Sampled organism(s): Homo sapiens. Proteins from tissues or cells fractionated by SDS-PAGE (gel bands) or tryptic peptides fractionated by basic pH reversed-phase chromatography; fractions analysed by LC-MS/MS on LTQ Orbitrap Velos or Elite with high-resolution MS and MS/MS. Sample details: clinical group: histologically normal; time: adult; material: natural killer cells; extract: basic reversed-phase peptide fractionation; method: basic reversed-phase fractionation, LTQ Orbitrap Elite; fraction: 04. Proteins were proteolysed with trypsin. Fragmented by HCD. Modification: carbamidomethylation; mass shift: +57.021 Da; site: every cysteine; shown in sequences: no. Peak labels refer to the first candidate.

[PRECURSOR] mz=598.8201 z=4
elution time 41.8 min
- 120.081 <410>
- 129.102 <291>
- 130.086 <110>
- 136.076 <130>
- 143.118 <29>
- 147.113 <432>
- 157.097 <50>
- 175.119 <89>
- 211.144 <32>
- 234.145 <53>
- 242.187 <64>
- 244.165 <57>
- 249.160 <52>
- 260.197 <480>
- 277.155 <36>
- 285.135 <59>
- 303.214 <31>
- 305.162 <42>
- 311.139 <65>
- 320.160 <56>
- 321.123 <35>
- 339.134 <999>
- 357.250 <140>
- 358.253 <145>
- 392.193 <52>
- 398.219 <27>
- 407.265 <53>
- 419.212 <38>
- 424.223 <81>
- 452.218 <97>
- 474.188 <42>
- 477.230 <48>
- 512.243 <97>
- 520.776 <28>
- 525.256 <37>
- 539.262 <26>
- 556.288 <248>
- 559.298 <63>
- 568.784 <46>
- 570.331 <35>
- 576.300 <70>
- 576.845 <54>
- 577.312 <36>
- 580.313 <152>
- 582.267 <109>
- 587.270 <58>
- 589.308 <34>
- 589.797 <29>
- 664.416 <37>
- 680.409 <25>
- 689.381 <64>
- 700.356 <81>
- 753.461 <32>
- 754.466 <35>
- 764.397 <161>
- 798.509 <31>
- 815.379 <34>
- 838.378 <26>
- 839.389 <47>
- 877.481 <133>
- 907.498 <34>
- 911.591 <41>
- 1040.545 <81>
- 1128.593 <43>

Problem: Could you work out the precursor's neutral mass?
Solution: It comes to 2391.251 Da, via (m/z − 1.00728) × 4.

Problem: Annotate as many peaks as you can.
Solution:
- 147.11: y1 +K
- 234.15: y2 +S
- 477.23: y4 +NE
- 576.30: y5 +V
- 689.38: y6 +L
- 1128.59: y10
- 474.19: b3 +(+43.01)-RCN
- 587.27: b4 +I
- 700.36: b5 +L
- 419.21: b6++ +H
- 512.24: b8++ +AD
- 568.78: b9++ +I
- 129.10: y1-H2O
- 130.09: y1-NH3
- 556.29: y10-NH3++
- 285.14: b4-H2O++

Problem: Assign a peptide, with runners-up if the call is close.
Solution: (+43.01)-RCNILHADIKPDNILVNESK (99%)

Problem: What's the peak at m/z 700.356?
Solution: m/z 700.356 corresponds to b5, i.e. the first 5 residues (RCNIL), charge 1+.

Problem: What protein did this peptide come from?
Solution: Serine/threonine-protein kinase PRP4 homolog (PRP4K, Q13523), residues 808 to 827.

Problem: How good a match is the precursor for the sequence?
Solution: Compared with the calculated m/z (598.8155), the error amounts to +7.7 ppm.

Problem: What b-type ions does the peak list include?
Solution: b3, b4, b5, b6, b8 and b9.